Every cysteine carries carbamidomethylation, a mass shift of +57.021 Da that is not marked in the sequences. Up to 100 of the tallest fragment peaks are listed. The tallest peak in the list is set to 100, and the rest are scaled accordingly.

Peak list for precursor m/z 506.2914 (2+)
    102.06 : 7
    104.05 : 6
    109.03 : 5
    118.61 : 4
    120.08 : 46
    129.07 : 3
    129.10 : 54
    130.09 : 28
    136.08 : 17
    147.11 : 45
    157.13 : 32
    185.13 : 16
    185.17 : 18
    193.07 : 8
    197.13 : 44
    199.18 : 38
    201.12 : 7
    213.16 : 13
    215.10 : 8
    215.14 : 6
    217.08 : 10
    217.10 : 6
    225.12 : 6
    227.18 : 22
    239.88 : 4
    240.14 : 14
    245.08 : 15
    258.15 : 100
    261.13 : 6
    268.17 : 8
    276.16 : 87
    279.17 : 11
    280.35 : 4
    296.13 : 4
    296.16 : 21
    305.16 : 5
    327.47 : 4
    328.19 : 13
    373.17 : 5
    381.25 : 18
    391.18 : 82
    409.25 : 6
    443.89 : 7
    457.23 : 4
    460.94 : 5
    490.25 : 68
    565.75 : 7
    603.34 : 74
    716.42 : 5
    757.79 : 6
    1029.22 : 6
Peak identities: 147.11 y1 | 276.16 y2 | 391.18 y3 | 490.25 y4 | 603.34 y5 | 716.42 y6 | 225.12 b2 | 296.16 b3 | 409.25 b4 | 129.10 y1-H2O | 130.09 y1-NH3 | 258.15 y2-H2O | 373.17 y3-H2O | 197.13 a2 | 268.17 a3 | 381.25 a4 | 157.13 internal LA-CO | 185.13 internal LA | 185.17 internal LV-CO | 199.18 internal LL-CO | 213.16 internal LV | 215.10 internal VD | 217.08 internal DE-CO | 227.18 internal LL | 245.08 internal DE | 328.19 internal LVD | 102.06 imm(E)
Possible identities: {"[Gln->pyro-Glu]-QLALLVDEK": "firm, 99%"}
Calculated mass: 1010.5648 Da; Error: +3.4 ppm; Matched intensity: 81%; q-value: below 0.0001; Protein match: tyrosine ammonia-lyase (HMPREF9195_00718, A0AA87TFD7); Protein positions: 355-363; Measured neutral mass: 1010.568 Da

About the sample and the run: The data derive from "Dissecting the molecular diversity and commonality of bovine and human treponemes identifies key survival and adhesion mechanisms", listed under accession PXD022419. Conditions of this sample: material: cell pellet. Digestion of the proteins employed trypsin. Acquired on Q Exactive.